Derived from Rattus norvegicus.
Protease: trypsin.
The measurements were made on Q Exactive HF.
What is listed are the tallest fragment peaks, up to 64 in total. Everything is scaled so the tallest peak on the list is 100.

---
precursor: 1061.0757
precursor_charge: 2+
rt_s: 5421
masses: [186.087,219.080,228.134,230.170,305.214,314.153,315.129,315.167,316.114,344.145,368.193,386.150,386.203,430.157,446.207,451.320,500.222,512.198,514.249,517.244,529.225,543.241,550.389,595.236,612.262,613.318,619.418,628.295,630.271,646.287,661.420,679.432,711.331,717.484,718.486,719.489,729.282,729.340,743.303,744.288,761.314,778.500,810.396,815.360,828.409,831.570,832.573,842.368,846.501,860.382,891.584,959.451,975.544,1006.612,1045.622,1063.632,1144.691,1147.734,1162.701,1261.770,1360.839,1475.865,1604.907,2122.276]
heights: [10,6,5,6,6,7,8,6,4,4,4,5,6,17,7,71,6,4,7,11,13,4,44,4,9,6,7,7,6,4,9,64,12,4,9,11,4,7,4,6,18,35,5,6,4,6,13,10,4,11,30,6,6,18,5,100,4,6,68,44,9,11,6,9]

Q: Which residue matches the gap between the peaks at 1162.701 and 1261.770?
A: For a gap of 99.069, the match is valine (V), with residue mass 99.068.

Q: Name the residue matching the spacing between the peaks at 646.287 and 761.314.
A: The step is 115.027; aspartate (D) has residue mass 115.027 and matches it.

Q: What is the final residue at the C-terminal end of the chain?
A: Lysine, K.

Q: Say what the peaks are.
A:
y1 +K(+304.21) 451.320
y2 +V 550.389
y3 +E 679.432
y4 +V 778.500
y5 +L 891.584
y6 +D 1006.612
y7 +G 1063.632
y8 +V 1162.701
y9 +V 1261.770
y10 +V 1360.839
y11 +D 1475.865
y12 +E 1604.907
b2 +MS 219.080
b4 +IN 446.207
b5 +A 517.244
b6 +E 646.287
b7 +D 761.314
b8 +V 860.382
b9 +V 959.451
y3-H2O 661.420
y7-H2O 1045.622
y8-H2O 1144.691
b3-H2O 314.153
b5-NH3 500.222
b7-H2O 743.303
b7-NH3 744.288
b8-H2O 842.368
int(NA) 186.087
int(IN) 228.134
int(NAE) 315.129
int(SIN) 315.167
int(AED) 316.114
int(EDV) 344.145
int(SINA) 386.203
int(NAED) 430.157
whole tag 305.214

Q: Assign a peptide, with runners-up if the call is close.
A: {"MSINAEDVVVGDLVEVK(+304.21)": "99%"}

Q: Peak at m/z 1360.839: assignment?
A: The ion y10 gives the peak at m/z 1360.839; it corresponds to the last 10 residues (VVVGDLVEVK), charge 1+.